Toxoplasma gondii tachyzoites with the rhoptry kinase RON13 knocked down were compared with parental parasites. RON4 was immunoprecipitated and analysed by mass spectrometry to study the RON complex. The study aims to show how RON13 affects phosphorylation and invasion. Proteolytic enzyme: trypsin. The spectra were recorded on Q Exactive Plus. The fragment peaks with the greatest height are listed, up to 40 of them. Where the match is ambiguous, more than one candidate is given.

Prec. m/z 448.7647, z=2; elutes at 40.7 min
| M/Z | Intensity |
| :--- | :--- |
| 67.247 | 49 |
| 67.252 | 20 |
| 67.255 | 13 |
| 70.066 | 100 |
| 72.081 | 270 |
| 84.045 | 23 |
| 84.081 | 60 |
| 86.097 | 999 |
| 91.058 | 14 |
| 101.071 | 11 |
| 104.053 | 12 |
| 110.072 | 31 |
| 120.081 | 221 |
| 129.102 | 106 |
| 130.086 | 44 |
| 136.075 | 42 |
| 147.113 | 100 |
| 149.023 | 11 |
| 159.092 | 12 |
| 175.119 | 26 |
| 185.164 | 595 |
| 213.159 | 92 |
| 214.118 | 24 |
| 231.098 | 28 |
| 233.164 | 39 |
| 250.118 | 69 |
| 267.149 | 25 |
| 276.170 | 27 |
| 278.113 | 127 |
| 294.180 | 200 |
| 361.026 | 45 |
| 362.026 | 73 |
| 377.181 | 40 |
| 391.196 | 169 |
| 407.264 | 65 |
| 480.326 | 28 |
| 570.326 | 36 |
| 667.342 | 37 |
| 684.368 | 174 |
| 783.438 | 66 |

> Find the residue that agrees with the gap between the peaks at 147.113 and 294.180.
It works out to 147.067, which fits phenylalanine (F) (residue mass 147.068).

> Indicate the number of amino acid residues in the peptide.
Its length is 8 residues.

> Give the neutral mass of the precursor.
By the relation M = (m/z − 1.00728) × 2, M is 895.515 Da.

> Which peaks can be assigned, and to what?
72.08  Imm-V
84.08  Imm-K-17
86.10  Imm-L/I
120.08  Imm-F
129.10  y1-18
130.09  y1-17
136.08  Imm-Y
147.11  y1
185.16  a2
213.16  b2
276.17  y2-18
294.18  y2
391.20  internal-AVYG
667.34  y6-17
684.37  y6
783.44  y7

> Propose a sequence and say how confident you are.
IVAVYGFK, fairly high